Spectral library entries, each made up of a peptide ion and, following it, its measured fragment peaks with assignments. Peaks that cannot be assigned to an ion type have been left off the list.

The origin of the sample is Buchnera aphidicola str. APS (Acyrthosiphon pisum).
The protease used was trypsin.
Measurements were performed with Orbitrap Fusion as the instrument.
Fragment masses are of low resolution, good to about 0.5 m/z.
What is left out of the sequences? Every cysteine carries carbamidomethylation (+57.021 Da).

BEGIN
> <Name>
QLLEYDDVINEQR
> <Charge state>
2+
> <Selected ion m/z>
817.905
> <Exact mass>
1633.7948
Mass|INTENSITY|ion
136.1|49.6|Imm-Y
175.1|45.3|y1
214.2|63.6|a2
224.2|41.1|b2-H2O
242.1|45.3|b2
337.2|18.6|b3-H2O
355.3|40.0|b3
432.3|24.7|y3
467.4|29.5|b4-NH3
546.4|34.9|y4
659.3|43.0|y5
758.6|52.8|y6
809.0|100.0|prec-H2O^2
873.5|63.4|y7
874.4|21.4|y7 iso1
988.6|51.8|y8
989.6|25.1|y8 iso1
1151.6|84.2|y9
1152.7|22.7|y9 iso1
1280.6|58.8|y10
1393.8|60.2|y11
1394.8|20.2|y11 iso1
END
Conf.: very strong, 99%

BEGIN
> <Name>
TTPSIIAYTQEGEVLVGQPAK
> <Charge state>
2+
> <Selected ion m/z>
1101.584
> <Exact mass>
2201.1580
Mass|INTENSITY|ion
136.1|21.1|Imm-Y
175.2|22.6|a2
185.2|81.5|b2-H2O
201.1|18.0|y2-NH3
218.1|16.2|y2
315.2|92.2|y3
369.2|25.3|b4-H2O
426.3|18.1|y4-NH3
482.3|71.4|b5-H2O or y5-H2O
500.3|100.0|y5 or b5
595.4|28.6|b6-H2O
599.4|25.7|y6
613.4|16.4|b6
712.6|35.8|y7
811.5|17.5|y8
829.6|27.3|b8-H2O
847.6|22.1|b8
997.6|39.7|y10
1254.8|30.4|y12
1255.7|17.6|y12 iso1
1355.9|64.8|y13
1356.8|47.9|y13 iso1
1519.0|26.5|y14
END
Conf.: very strong, 99%